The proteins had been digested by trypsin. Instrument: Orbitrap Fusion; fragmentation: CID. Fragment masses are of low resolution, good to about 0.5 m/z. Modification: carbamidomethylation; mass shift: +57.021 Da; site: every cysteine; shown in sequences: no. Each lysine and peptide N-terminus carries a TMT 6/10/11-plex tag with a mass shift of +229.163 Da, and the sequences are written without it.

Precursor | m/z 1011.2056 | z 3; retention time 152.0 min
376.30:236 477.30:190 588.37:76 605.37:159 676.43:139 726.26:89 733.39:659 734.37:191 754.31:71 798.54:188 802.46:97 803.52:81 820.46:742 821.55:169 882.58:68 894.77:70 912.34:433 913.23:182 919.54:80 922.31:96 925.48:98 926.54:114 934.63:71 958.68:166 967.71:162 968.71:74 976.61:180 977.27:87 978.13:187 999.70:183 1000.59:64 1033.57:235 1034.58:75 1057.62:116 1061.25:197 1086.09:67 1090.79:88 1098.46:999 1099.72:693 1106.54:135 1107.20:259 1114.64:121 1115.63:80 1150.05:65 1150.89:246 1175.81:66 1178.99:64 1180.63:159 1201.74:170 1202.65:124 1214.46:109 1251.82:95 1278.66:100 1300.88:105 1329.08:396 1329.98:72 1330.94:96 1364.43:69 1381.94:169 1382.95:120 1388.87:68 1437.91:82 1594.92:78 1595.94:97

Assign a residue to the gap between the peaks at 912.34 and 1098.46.
The residue mass of tryptophan (W) is 186.08, which matches the gap of 186.12.

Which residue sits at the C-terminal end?
K, that is, lysine.

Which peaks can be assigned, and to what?
376.30 y(1), 477.30 y(2), 588.37 y(3)-NH3, 605.37 y(3), 676.43 y(4), 726.26 b(5), 733.39 y(5), 734.37 y(5) 13C, 802.46 y(6)-H2O, 820.46 y(6), 821.55 y(6) 13C, 912.34 b(7), 913.23 b(7) 13C, 919.54 y(7), 926.54 b(16)^2, 958.68 y(18)-H2O^2 or y(8)-H2O, 967.71 y(18)^2, 976.61 y(8), 1033.57 y(9), 1034.58 y(9) 13C, 1098.46 b(8), 1106.54 b(20)^2, 1150.05 b(21)^2, 1180.63 y(10), 1214.46 b(23)^2, 1251.82 y(11), 1329.08 b(25)^2, 1594.92 b(14), 1595.94 b(14) 13C

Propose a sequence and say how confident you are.
#1 VNPDASVWPSVGGVWAFGGVSGAQTK (prob. 99%)

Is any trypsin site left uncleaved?
The peptide contains none.

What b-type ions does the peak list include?
b5, b7, b8, b14, b16, b20, b21, b23 and b25.